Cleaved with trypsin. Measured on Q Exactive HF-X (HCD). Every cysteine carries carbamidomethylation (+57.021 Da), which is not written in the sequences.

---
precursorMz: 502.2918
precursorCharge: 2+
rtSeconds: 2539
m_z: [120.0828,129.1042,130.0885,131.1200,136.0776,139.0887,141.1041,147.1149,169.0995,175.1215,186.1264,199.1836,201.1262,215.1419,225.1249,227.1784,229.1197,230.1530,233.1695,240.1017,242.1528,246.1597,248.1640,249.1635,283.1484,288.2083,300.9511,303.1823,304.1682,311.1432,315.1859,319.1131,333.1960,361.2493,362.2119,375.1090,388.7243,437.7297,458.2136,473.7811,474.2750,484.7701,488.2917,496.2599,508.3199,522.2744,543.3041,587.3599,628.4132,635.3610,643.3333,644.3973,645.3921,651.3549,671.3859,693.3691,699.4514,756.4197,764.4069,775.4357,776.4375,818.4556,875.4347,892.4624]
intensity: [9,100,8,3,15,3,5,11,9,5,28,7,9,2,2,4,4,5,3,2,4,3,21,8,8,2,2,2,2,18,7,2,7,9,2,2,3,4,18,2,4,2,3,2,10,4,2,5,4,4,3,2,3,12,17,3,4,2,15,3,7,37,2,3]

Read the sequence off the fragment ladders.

The uncharged mass of the precursor at m/z 502.2918 (2+) is 1002.569 Da.

y-ion series, C-terminus onward, starting at 19.018 (water plus a proton):
y1 147.1149: +128.0971 = K
y2 248.1640: +101.0491 = T
y3 361.2493: +113.0853 = L/I
y4 508.3199: +147.0706 = F
y5 671.3859: +163.0660 = Y
y6 818.4556: +147.0697 = F
Final y -> MH+: 185.12 = tentatively G + K, order unknown

Take a proton (1.007) as the start and read the b series from the N-terminus:
b2 186.1264: +185.1191 = tentatively G + K, order unknown
b3 333.1960: +147.0696 = F
b4 496.2599: +163.0639 = Y
b5 643.3333: +147.0734 = F
b6 756.4197: +113.0864 = L/I
Taking water and the last b ion from MH+ leaves 229.15 = tentatively K + T, order unknown

Partial sequence: <gap 185.1191>FYFLTK. Read L as L or I.

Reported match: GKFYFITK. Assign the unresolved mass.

GK accounts for the 185.1191 gap (calc. 185.116).
The peptide's calculated mass is 1002.554 Da.

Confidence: 0.99
Peak labels:
147.1149 → y1 +K
248.1640 → y2 +T
361.2493 → y3 +I
508.3199 → y4 +F
671.3859 → y5 +Y
818.4556 → y6 +F
473.7811 → y7 2+ +K
186.1264 → b2 +GK
333.1960 → b3 +F
496.2599 → b4 +Y
643.3333 → b5 +F
756.4197 → b6 +I
129.1042 → y1-H2O
130.0885 → y1-NH3
230.1530 → y2-H2O
169.0995 → b2-NH3
315.1859 → b3-H2O
362.2119 → int FIT
458.2136 → int FYF
120.0828 → imm F
136.0776 → imm Y